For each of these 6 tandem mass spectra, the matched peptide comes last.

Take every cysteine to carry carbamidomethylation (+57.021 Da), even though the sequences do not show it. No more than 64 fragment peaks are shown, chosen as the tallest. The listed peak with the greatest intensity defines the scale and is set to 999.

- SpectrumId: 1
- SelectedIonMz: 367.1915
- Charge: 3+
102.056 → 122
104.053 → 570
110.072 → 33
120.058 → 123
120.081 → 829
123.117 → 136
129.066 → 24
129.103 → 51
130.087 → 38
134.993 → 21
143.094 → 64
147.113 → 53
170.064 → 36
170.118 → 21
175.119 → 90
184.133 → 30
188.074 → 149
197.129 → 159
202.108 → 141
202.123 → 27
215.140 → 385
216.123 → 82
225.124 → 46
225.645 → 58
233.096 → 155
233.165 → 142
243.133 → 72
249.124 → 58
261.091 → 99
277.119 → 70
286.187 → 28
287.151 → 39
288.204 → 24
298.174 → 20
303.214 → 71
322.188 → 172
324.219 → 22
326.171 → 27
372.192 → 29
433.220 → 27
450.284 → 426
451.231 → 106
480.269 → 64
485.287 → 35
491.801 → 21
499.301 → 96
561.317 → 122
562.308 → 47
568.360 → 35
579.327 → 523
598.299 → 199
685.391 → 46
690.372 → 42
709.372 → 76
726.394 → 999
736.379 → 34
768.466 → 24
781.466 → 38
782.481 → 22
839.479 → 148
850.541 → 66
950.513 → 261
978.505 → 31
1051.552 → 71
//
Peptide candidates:
1. MELFEFRK [confident]
Matched intensity: 67%; Organism: Trypanosoma brucei; Measured neutral mass: 1098.553 Da
Interpreted peaks:
y5	726.39
immonium F	120.08
immonium M	104.05
y4	579.33
y3	450.28
int EL-CO	215.14
y7-H2O	950.51
a2	233.10
y6	839.48
immonium E	102.06
y4-H2O	561.32
b2	261.09
y5-NH3	709.37
int EL	243.13
y2	303.21
int FE	277.12
int FE-CO	249.12
y3 2+	225.65
y1	147.11
y1-H2O	129.10
int EL-H2O	225.12
y1-NH3	130.09
y2-NH3	286.19
int EFR	433.22

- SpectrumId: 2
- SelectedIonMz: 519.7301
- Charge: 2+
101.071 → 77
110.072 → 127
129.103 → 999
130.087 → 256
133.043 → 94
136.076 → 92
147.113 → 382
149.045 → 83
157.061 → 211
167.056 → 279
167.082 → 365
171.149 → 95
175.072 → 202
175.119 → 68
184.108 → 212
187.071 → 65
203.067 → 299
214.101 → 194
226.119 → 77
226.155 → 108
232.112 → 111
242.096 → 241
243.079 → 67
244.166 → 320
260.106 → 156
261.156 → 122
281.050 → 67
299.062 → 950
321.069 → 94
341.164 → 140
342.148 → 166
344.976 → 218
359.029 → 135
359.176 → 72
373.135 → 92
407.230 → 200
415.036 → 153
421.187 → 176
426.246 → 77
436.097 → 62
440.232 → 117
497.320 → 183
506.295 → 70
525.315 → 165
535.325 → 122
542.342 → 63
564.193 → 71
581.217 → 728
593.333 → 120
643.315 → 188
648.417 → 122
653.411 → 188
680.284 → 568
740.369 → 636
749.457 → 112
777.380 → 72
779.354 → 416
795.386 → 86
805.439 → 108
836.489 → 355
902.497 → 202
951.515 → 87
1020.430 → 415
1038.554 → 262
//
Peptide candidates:
1. QMVVCCNK [confident]
Matched intensity: 37%; Measured neutral mass: 1037.446 Da
Interpreted peaks:
y1-H2O	129.10
y4	581.22
y5	680.28
y6	779.35
y1	147.11
y1-NH3	130.09
b2-H2O	242.10
y3	421.19
b3-NH3	342.15
b2	260.11
b3-H2O	341.16
y2	261.16
b4-H2O	440.23
a2	232.11
immonium C(cam)	133.04
a1	101.07
b3	359.18
y4-NH3	564.19
b2-NH3	243.08

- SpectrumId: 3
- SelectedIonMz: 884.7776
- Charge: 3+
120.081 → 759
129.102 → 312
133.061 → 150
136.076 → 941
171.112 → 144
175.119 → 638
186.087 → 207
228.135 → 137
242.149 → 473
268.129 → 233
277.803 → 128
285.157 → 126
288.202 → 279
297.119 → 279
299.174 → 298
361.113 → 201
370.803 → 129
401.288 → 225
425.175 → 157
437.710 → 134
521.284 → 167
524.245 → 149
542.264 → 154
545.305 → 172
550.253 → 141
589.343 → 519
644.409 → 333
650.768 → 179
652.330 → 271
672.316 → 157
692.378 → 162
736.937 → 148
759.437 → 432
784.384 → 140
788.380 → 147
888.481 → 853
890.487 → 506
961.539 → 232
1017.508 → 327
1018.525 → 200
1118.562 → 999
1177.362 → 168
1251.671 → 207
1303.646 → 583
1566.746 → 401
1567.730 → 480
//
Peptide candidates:
1. EGQAGVFVGQLPSTYTEEDTAALLR [fairly confident]
Matched intensity: 60%; Organism: Trypanosoma brucei; Measured neutral mass: 2651.311 Da
Interpreted peaks:
y10	1118.56
immonium Y	136.08
y8	888.48
immonium F	120.08
y1	175.12
int QL	242.15
y7	759.44
y14	1566.75
y6	644.41
y9	1017.51
int GQL	299.17
b3-H2O	297.12
y2	288.20
y3	401.29
int GQ	186.09
b5-H2O	425.18
b6	542.26
b6-H2O	524.25
b8	788.38
int PSTYT	550.25
int AGV	228.14
int VGQ	285.16

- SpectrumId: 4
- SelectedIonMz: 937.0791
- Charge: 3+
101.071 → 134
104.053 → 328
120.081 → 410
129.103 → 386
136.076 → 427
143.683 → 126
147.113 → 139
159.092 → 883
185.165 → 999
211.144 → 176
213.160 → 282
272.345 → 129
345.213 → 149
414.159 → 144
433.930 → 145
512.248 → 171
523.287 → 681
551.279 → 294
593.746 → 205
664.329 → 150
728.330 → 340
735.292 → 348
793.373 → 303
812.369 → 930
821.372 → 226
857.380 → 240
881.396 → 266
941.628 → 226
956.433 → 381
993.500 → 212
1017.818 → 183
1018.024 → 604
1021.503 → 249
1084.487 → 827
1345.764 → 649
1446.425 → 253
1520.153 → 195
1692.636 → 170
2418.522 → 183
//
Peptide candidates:
1. ESSGAYNNQWMVLNMGAVESEAM[+15.9949]FK [fairly confident]
Matched intensity: 40%; Measured neutral mass: 2808.215 Da
Interpreted peaks:
immonium W	159.09
y10	1084.49
immonium Y	136.08
immonium F	120.08
y1-H2O	129.10
y8	956.43
y6	728.33
immonium M	104.05
y7-CH4SO	793.37
y7	857.38
y4	512.25
y6-CH4SO	664.33
b5-H2O	414.16
y1	147.11
immonium Q	101.07

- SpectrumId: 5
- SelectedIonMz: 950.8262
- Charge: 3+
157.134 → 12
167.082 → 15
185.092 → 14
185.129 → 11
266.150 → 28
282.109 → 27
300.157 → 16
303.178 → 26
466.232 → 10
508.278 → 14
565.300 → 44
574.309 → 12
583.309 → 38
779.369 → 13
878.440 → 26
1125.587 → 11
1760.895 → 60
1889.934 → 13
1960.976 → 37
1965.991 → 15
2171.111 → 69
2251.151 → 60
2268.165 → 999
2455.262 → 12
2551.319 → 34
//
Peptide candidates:
1. ALDPSVPPIAEPISQLLQYEDRDAGR [fairly confident]
Matched intensity: 92%; Measured neutral mass: 2849.457 Da
Interpreted peaks:
y20	2268.17
y19	2171.11
y20-NH3	2251.15
y15	1760.90
b6-H2O	565.30
b6	583.31
y17	1960.98
y23	2551.32
y3	303.18
b3	300.16
int PS-H2O	167.08
int PS	185.09
int PPIAE	508.28
y16	1889.93
y5	574.31
a2	157.13
b2	185.13
y20-H2O 2+	1125.59
b5-H2O	466.23

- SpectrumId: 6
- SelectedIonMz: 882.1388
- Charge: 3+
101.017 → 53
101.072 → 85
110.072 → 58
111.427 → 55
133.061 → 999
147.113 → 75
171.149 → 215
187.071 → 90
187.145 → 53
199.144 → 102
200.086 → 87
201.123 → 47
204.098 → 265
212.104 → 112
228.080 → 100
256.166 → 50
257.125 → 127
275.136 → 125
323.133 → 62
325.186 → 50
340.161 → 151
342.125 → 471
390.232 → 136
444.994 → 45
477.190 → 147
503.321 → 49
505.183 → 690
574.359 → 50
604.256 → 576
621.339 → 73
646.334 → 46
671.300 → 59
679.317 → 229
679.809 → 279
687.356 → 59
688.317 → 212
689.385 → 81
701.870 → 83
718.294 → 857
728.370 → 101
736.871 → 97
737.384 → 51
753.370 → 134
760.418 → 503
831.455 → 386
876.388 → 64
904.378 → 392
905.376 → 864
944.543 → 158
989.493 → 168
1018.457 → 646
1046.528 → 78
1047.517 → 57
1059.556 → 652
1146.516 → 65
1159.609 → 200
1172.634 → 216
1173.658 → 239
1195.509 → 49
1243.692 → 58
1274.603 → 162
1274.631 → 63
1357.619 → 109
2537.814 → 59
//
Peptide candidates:
1. VVDVAHPGDVGLNQAIDLAADALSGVK [confident]
Matched intensity: 28%; Organism: Trypanosoma brucei; Measured neutral mass: 2643.395 Da
Interpreted peaks:
y11	1059.56
y8	760.42
y9	831.46
y12	1172.63
a2	171.15
b12	1159.61
b10	989.49
y10	944.54
y4	390.23
b2	199.14
b15-NH3 2+	728.37
b15 2+	736.87
immonium Q	101.07
y7	689.39
b11	1046.53
y1	147.11
b6	621.34
y13	1243.69
immonium H	110.07
int LAA	256.17
y6	574.36
y5	503.32

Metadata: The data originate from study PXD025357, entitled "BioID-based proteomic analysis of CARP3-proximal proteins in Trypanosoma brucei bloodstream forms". This one is from Trypanosoma brucei. Digestion enzyme: trypsin. MS used: Q Exactive. The peak lists were processed by MaxQuant, which moves fragments of known charge to their 1+ m/z.